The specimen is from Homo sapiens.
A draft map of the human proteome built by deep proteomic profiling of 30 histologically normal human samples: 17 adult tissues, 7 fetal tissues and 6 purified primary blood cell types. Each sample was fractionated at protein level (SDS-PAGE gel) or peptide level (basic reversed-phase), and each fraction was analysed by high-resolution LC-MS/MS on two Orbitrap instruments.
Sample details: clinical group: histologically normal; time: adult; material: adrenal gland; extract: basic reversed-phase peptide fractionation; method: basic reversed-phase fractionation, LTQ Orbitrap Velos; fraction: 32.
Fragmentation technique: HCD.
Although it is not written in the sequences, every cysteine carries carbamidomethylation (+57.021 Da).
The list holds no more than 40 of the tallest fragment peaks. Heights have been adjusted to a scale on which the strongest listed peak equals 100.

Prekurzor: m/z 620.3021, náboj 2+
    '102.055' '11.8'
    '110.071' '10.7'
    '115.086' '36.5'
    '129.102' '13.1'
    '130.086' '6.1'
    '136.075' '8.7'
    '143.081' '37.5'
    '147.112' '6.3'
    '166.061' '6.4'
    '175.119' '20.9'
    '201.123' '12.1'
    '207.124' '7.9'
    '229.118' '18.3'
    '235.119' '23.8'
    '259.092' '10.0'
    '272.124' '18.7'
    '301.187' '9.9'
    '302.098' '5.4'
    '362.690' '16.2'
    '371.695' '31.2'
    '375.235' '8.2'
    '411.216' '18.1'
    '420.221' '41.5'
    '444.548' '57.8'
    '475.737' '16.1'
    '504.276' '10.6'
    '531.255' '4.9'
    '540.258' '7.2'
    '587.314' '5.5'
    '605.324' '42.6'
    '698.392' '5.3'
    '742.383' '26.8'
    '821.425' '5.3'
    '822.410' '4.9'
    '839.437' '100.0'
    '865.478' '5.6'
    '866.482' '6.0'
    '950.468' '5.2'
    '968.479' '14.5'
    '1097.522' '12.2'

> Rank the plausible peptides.
[Carbamyl]-VEEPHTETVR - secure

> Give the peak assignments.
y1 at 175.12, y3 at 375.24, y4 at 504.28, y5 at 605.32, y6 at 742.38, y6(2+) at 371.70, y7 at 839.44, y7(2+) at 420.22, y8 at 968.48, y9 at 1097.52, b1 at 143.08, b2 at 272.12, y5-H2O at 587.31, y6-H2O(2+) at 362.69, y7-H2O at 821.43, y7-NH3 at 822.41, y7-H2O(2+) at 411.22, y8-H2O at 950.47, y8-H2O(2+) at 475.74, y9-H2O(2+) at 540.26, a1 at 115.09, int TV at 201.12, int PH-CO at 207.12, int PH at 235.12, int EE at 259.09, imm(E) at 102.06, imm(H) at 110.07

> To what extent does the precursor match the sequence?
The error is +0.4 ppm, given a calculated m/z of 620.3018.

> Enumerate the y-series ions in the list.
y1, y3, y4, y5, y6, y7, y8 and y9.

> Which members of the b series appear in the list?
b1 and b2.

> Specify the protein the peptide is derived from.
Alpha-2-macroglobulin (A2M, P01023), residues 723 to 732.